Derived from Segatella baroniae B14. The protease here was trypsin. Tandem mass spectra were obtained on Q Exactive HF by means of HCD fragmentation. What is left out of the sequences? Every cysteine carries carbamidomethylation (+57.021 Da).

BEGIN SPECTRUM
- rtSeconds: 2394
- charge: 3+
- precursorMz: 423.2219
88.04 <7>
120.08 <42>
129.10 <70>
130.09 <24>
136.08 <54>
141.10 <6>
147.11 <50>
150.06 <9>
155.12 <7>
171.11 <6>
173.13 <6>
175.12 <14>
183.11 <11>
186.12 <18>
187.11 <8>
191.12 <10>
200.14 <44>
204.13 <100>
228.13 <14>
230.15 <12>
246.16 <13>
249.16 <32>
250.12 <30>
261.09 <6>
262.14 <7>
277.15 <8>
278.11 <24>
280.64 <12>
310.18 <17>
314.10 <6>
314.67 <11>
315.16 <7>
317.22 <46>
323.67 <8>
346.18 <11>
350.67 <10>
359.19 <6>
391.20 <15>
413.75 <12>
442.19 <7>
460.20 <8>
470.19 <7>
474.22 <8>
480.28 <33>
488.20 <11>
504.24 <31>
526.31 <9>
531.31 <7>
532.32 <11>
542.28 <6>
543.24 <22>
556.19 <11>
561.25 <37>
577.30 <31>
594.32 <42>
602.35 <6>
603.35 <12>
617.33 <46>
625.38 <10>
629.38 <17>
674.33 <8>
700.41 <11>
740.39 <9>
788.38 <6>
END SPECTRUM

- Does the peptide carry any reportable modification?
  None.

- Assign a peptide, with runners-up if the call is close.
  * TKEDSLNYIGK, 0.99

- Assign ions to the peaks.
  88.04	imm. D
129.10	y1-H2O+
130.09	y1-NH3+
136.08	imm. Y
147.11	y1+
171.11	internal IG
186.12	y2-H2O+
187.11	y2-NH3+
200.14	internal LN-CO
204.13	y2+
228.13	internal LN
230.15	b2+
249.16	internal YI-CO
250.12	internal NY-CO
277.15	internal YI
278.11	internal NY
315.16	internal SLN
317.22	y3+
359.19	b3+
391.20	internal LNY
460.20	internal KEDS
474.22	b4+
480.28	y4+
543.24	b5-H2O+
561.25	b5+
577.30	y5-NH3+
594.32	y5+
674.33	b6+
788.38	b7+

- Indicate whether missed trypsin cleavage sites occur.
  The missed-cleavage count is 1, with no cut after K2.

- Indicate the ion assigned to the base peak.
  m/z 204.13 is identified as y2+, representing the last 2 residues (GK), charge 1+.

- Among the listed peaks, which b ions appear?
  b2, b3, b4, b5, b6 and b7.

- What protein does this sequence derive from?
  Putative tetratricopeptide repeat domain protein (PBR_1916, D8DZ11), residues 238 to 248.